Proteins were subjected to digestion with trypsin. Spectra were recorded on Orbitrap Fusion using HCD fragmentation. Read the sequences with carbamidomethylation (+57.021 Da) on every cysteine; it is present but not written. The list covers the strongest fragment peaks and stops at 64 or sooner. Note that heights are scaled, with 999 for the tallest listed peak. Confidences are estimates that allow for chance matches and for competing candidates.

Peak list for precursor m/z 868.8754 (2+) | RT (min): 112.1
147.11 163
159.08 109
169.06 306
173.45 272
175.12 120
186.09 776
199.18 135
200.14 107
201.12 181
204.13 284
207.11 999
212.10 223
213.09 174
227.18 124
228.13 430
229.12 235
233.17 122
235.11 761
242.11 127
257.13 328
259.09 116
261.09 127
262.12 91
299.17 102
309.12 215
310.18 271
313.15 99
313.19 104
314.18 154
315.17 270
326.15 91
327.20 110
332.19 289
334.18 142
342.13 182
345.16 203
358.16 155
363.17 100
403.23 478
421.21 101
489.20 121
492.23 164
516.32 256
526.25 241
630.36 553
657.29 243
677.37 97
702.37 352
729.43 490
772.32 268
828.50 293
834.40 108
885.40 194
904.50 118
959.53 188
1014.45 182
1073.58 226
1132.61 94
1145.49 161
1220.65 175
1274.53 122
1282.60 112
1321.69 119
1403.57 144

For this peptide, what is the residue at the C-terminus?
Lysine, K.

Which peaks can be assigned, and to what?
147.11 -> y1; 207.11 -> a2; 235.11 -> b2; 310.18 -> y2; 334.18 -> b3; 358.16 -> internal VEE; 421.21 -> y3-18; 489.20 -> internal VEEM; 526.25 -> y4; 657.29 -> y5; 772.32 -> y6; 885.40 -> y7; 1014.45 -> y8; 1145.49 -> y9; 1274.53 -> y10; 1403.57 -> y11

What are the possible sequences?
SFVEEMEIDMSEYK
Estimated probability: 99%
Probably co-isolated: GQASATFNMVVNLAQGK, charge 2, m/z 868.44; its peaks: 186.09 -> b2; 204.13 -> y2; 257.13 -> b3; 332.19 -> y3; 403.23 -> y4; 516.32 -> y5; 630.36 -> y6; 729.43 -> y7; 828.50 -> y8; 959.53 -> y9; 1073.58 -> y10; 1220.65 -> y11; 1321.69 -> y12